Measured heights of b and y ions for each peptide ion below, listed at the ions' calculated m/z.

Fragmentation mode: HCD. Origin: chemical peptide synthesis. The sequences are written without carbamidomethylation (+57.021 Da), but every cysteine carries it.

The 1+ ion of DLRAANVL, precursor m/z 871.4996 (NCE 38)
229.118 <29.4> = b2
385.219 <29.9> = b3
456.257 <7.8> = b4
641.337 <18.8> = b6
643.389 <37.6> = y6
740.405 <5.5> = b7
756.473 <100.0> = y7

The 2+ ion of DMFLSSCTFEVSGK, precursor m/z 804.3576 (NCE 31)
147.113 <4.8> = y1
204.134 <9.5> = y2
247.075 <91.9> = b2
291.166 <37.2> = y3
390.235 <20.3> = y4
394.143 <61.8> = b3
464.216 <1.2> = y8^2
507.227 <6.2> = b4
519.277 <13.1> = y5
666.346 <11.8> = y6
767.393 <16.1> = y7
927.424 <20.0> = y8
1014.456 <46.0> = y9
1101.488 <100.0> = y10
1214.572 <32.7> = y11
1361.641 <8.3> = y12

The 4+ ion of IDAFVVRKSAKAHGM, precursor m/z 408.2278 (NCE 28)
150.058 <5.5> = y1
207.080 <7.4> = y2
229.118 <12.4> = b2
277.150 <1.8> = y8^3
344.139 <9.1> = y3
351.174 <2.4> = y7^2
395.229 <3.5> = y11^3
415.176 <5.5> = y4
444.252 <46.2> = y12^3
467.931 <41.7> = y13^3
493.272 <6.4> = y9^2
506.273 <86.5> = y14^3
542.806 <45.0> = y10^2
592.340 <96.5> = y11^2
665.874 <100.0> = y12^2
829.435 <1.6> = y8